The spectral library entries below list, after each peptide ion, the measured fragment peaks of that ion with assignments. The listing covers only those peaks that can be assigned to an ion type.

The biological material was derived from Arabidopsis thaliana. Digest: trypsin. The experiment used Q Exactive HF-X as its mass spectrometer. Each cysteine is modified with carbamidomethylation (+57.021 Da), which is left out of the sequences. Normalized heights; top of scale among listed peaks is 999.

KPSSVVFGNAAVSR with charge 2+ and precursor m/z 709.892
```
#1 112.087=93 "imm. R-NH3"
#2 120.081=222 "imm. F"
#3 129.113=112 "imm. R"
#4 158.092=275 "y1-NH3"
#5 175.119=999 "y1"
#6 209.129=194 "b2-NH3"
#7 226.155=488 "b2"
#8 245.126=92 "y2-NH3"
#9 254.114=165 "PSS-H2O internal"
#10 262.153=106 "y2"
#11 272.125=155 "PSS internal"
#12 313.188=110 "b3"
#13 371.192=181 "PSSV internal"
#14 470.261=116 "PSSVV internal"
#15 499.286=177 "b5"
#16 598.357=143 "b6"
#17 645.841=105 "y13(2+)"
#18 646.340=120 "y13(2+) 13C"
#19 674.361=505 "y7"
#20 700.885=282 "p-H2O(2+)"
#21 821.427=883 "y8"
#22 920.496=720 "y9"
#23 1019.550=198 "y10"
#24 1106.596=327 "y11"
#25 1193.626=564 "y12"
#26 1290.687=608 "y13"
```
Chance of being right: 99%